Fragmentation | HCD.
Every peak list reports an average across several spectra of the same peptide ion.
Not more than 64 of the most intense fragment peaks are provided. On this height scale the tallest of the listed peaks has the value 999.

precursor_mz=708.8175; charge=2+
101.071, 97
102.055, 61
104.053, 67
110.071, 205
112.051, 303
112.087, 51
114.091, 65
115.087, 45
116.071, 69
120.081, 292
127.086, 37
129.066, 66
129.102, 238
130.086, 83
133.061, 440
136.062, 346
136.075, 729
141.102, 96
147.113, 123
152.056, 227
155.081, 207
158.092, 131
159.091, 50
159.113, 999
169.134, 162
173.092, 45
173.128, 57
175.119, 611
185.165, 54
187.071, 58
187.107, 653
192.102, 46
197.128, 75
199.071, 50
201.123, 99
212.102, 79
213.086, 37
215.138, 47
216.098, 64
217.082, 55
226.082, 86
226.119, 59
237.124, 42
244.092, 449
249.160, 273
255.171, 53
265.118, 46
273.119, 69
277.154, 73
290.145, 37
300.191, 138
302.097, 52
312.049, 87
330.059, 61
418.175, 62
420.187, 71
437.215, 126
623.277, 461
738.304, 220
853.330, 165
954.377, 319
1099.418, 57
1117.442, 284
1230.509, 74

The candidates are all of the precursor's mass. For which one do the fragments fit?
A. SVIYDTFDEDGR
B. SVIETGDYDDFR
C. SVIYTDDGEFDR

C, sequence SVIYTDDGEFDR.

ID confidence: 0.99
Annotation: 159.113 a2, 136.075 imm(Y), 187.107 b2, 175.119 y1, 623.277 y5, 954.377 y8, 120.081 imm(F), 1117.442 y9, 249.160 int. IY-CO, 738.304 y6, 853.330 y7, 300.191 b3, 158.092 y1-NH3, 437.215 y3, 277.154 int. IY, 420.187 y3-NH3, 273.119 y2-NH3, 102.055 imm(E), 187.071 int. GE, 217.082 int. TD, 302.097 int. DGE, 112.087 imm(R-NH3), 199.071 int. TD-H2O, 265.118 int. YT, 237.124 int. YT-CO, 290.145 y2